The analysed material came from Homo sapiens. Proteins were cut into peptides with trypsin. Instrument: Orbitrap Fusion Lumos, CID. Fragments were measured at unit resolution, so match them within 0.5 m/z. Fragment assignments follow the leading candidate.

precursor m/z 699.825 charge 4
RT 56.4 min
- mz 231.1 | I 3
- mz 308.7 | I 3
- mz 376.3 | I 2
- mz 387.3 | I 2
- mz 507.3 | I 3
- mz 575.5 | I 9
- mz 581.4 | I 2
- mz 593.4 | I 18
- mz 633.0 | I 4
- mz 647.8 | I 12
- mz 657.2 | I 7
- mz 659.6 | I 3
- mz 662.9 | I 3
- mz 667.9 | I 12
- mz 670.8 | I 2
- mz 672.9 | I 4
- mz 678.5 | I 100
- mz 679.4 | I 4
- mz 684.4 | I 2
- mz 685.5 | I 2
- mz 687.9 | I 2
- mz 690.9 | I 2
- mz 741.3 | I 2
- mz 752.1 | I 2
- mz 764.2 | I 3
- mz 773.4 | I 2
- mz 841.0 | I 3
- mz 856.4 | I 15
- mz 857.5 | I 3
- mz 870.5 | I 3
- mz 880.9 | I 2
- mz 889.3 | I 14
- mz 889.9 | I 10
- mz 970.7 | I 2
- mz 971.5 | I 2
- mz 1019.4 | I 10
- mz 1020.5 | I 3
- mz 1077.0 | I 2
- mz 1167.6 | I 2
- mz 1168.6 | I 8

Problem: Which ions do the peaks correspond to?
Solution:
y12+++: 593.4
b5: 856.4
y12++: 889.3
y13+++: 647.8
b6: 1019.4
y8++: 633.0
y11++: 841.0
b6 iso1: 1020.5
y5: 870.5
b5 iso1: 857.5
y2: 507.3
b3: 581.4
y4: 773.4
y4++: 387.3
b15++: 1077.0
y9-H2O++: 687.9
y1: 376.3
b4: 741.3

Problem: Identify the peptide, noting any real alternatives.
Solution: [+229.1629]-TSYC[+57.0215]DYPC[+57.0215]QQAHWPEHMK[+229.1629] (confidence 0.99)

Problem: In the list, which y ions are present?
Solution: y1, y2, y4, y5, y8, y11, y12 and y13.

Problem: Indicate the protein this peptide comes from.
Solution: MYND-type zinc finger-containing chromatin reader ZMYND8 (ZMYND8, Q9ULU4), residues 1043 to 1060.

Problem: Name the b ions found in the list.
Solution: b3, b4, b5, b6 and b15.